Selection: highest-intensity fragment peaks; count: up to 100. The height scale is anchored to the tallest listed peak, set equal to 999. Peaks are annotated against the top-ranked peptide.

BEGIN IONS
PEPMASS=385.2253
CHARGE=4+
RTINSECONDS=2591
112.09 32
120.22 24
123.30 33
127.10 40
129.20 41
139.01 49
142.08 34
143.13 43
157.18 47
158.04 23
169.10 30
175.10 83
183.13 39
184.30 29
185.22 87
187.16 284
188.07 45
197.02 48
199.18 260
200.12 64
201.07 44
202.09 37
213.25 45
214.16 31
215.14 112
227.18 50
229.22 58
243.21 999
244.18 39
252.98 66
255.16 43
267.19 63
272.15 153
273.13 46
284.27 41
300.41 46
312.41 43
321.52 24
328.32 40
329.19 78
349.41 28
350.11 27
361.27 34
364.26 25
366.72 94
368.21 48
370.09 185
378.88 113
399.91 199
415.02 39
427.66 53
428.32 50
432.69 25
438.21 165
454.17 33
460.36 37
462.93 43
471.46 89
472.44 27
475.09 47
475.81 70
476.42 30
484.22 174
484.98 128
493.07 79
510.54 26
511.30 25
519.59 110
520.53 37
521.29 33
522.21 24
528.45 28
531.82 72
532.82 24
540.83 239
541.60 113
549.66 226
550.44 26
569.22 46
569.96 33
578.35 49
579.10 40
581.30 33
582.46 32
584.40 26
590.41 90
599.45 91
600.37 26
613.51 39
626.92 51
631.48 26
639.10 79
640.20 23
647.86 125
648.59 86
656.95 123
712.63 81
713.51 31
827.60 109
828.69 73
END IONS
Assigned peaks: 175.10 [y1] | 272.15 [y2] | 428.32 [y3] | 243.21 [y4++] | 378.88 [y6++] | 549.66 [y9++] | 366.72 [y9+++] | 399.91 [y10+++] | 438.21 [y11+++] | 227.18 [b2] | 199.18 [a2]
Leading candidate: IIDVIIDRDGRPR
Est. probability: 99%
Next best: none close
Chemical formula: C66H116N22O20 | Error: -1.0 ppm | Bond coverage: 8 of 12 | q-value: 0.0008 | Order not fixed by the main ion series: I5-D7, R8-D9

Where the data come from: Taxon: Methylorubrum extorquens PA1. Sample details: strain: PA1; material: bacterial cells. Protease: trypsin. Spectra were acquired by HCD fragmentation; the instrument was Orbitrap Fusion. Low-resolution MS/MS; allow 0.5 m/z on fragment masses.